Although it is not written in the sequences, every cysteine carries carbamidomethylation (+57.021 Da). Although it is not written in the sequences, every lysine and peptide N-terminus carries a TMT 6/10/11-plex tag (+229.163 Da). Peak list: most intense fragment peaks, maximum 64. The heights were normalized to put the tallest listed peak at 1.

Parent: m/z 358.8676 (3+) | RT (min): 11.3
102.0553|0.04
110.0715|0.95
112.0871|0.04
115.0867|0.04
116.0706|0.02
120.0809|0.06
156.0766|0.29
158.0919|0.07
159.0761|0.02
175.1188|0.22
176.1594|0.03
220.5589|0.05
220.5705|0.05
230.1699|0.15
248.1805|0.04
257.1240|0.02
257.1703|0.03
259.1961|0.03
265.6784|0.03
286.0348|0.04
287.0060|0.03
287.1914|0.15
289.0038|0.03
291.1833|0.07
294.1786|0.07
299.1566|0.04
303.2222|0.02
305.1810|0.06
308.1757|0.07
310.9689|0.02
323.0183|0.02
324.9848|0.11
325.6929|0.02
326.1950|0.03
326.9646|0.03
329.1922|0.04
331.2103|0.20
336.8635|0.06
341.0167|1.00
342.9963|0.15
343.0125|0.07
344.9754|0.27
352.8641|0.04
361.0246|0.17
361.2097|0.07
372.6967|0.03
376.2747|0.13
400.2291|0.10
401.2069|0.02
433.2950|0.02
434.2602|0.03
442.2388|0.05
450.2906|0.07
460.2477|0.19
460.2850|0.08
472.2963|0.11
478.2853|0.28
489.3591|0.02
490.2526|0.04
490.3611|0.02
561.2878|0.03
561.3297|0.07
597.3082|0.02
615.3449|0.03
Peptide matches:
  TFHEGVR, 0.98
Chemical formula: C45[13C]4H76N13[15N]O13 | Theoretical neutral mass: 1073.5821 Da | Precursor mass error: -1.0 ppm | Share of listed intensity explained: 40% | Bond coverage: 5 of 6 | Taxon: Oceanidesulfovibrio marinus | Residues the ladder does not order: T1-F2
Annotated peaks: 102.06 -> E immonium, 110.07 -> H immonium, 112.09 -> R-NH3 immonium, 120.08 -> F immonium, 158.09 -> y1-NH3, 175.12 -> y1, 230.17 -> tag ion, 299.16 -> y5 2+, 303.22 -> a1, 308.18 -> b3 2+, 331.21 -> y3, 352.86 -> precursor-H2O 3+, 372.70 -> b4 2+, 401.21 -> b5 2+, 442.24 -> y4-H2O, 450.29 -> a2, 460.25 -> y4, 478.29 -> b2, 597.31 -> y5, 615.34 -> b3

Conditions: The material is from Oceanidesulfovibrio marinus. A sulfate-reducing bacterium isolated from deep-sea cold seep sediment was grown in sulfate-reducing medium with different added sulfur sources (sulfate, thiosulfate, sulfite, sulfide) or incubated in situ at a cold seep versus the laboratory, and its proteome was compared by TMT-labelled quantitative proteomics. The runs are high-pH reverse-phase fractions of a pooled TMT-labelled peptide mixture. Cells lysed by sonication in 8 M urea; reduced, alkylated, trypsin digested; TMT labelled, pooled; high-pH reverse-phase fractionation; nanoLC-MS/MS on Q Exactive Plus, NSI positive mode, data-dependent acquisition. Conditions of this sample: run type: fraction series; strain: CS1; material: cells. Proteolysis was carried out with trypsin. Data were collected with HCD fragmentation on Q Exactive Plus.